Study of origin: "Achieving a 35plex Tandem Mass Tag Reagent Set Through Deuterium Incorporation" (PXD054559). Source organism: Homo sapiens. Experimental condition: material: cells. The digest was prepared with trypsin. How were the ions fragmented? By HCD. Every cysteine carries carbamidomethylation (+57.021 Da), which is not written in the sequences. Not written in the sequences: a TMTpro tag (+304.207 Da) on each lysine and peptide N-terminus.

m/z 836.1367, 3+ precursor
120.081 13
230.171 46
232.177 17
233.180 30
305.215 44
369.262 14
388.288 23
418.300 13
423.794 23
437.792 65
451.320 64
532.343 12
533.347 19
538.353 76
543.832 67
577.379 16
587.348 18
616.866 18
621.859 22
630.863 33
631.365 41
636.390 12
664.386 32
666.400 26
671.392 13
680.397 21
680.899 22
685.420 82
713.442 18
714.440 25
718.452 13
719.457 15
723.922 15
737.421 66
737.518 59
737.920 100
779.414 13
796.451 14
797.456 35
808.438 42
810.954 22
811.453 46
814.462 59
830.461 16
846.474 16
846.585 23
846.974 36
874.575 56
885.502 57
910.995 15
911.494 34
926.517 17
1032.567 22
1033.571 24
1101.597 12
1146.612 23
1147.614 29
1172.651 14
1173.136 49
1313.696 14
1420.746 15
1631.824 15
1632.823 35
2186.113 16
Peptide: KHPDSSVNFAEFSK with an M+1 precursor
Confidence in the match: probable, 90%
Explained intensity: 70%
Backbone bonds with an ion: 12 of 13
Precursor neutral mass: 2505.388 Da (M+1 peak)
Residues whose order the peaks leave open: P3-D4
Fragment assignments:
120.081 13 immonium F
230.171 46 n/a
232.177 17 n/a
233.180 30 n/a
305.215 44 tag ion
369.262 14 b1^2
388.288 23 n/a
418.300 13 n/a
423.794 23 n/a
437.792 65 b2^2
451.320 64 y1
532.343 12 n/a
533.347 19 n/a
538.353 76 y2
543.832 67 b4^2
577.379 16 n/a
587.348 18 b5^2
616.866 18 n/a
621.859 22 b6-18^2
630.863 33 b6^2
631.365 41 b6^2 M+1
636.390 12 n/a
664.386 32 n/a
666.400 26 n/a
671.392 13 b7-18^2
680.397 21 b7^2
680.899 22 b7^2 M+1
685.420 82 y3
713.442 18 n/a
714.440 25 n/a
718.452 13 n/a
719.457 15 n/a
723.922 15 n/a
737.421 66 b8^2
737.518 59 b1
737.920 100 b8^2 M+1
779.414 13 n/a
796.451 14 y4-18
797.456 35 y4-18 M+1
808.438 42 n/a
810.954 22 b9^2
811.453 46 b9^2 M+1
814.462 59 y4
830.461 16 n/a
846.474 16 b10^2
846.585 23 a2
846.974 36 b10^2 M+1
874.575 56 b2
885.502 57 y5
910.995 15 b11^2
911.494 34 b11^2 M+1
926.517 17 n/a
1032.567 22 y6
1033.571 24 y6 M+1
1101.597 12 n/a
1146.612 23 y7
1147.614 29 y7 M+1
1172.651 14 n/a
1173.136 49 n/a
1313.696 14 n/a
1420.746 15 n/a
1631.824 15 y12
1632.823 35 y12 M+1
2186.113 16 n/a